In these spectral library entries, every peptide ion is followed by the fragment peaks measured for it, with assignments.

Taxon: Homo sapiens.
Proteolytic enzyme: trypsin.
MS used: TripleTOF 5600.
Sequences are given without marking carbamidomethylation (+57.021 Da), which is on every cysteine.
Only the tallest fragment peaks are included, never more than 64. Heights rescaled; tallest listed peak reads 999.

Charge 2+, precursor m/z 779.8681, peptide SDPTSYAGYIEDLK
86.097 208 L/I immonium
129.103 381 y1-H2O
136.074 244 Y immonium
147.113 297 y1
171.112 350
181.102 266
199.110 647
203.066 244 b2
235.113 189
250.122 278
260.197 577 y2
268.132 508
286.138 297 PTS internal
335.148 169
358.149 189
375.219 543 y3
383.154 189 b4-H2O
401.166 223 b4
427.174 206
449.208 314
470.194 208 b5-H2O
485.220 206
486.267 225
490.198 192
504.268 507 y4
520.243 204
578.261 206
615.238 176
641.327 181
649.302 299
678.831 664 y12 2+
678.856 615
709.355 206
722.299 173 b7
762.404 206 y6-H2O
770.927 303
812.359 189
837.429 767 y7
837.461 716
838.395 347
838.415 295
908.468 999 y8
908.498 681
925.419 172
1071.516 577
1071.549 402 y9
1071.593 334
1081.539 255
1097.512 242
1152.553 181
1158.548 716
1158.564 558 y10
1158.594 893
1158.642 292
1173.621 190
1259.594 314 y11
1259.660 434
1260.618 228
1269.601 173
1270.631 190
1299.657 194
1302.690 244
1373.710 173
Probability correct: 99%

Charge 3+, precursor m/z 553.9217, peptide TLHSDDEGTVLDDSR
86.097 168 L/I immonium
102.054 146 E immonium
110.070 168 H immonium
129.107 146
130.090 293
175.120 131 y1
181.064 190
187.150 208
215.138 152 b2
227.071 146
243.098 146
245.129 126 y2-NH3
262.141 295
262.158 533 y2
288.206 169
352.203 230 b3
372.137 179
377.176 361 y3
391.236 336
403.222 152
429.138 148
431.751 152
455.161 209
469.710 173
492.187 209
492.211 598 y4
492.233 169
504.309 146
505.242 230
513.299 152
530.320 127
544.786 556
545.273 190
547.342 306
547.921 147 precursor-H2O 3+
605.282 911 y5
605.307 999
619.363 256
660.417 313
669.278 146 b6
676.344 131
698.341 293
699.359 146
704.340 125
704.378 297
705.359 158
716.363 293
729.450 146
747.455 401
795.368 126
813.386 146
845.445 153
855.329 251
855.356 357 b8
862.433 125 y8
862.496 320
938.361 169
938.400 527 b9-H2O
956.401 188 b9
977.501 236
978.468 137
1037.472 230 b10-H2O
Probability correct: 99%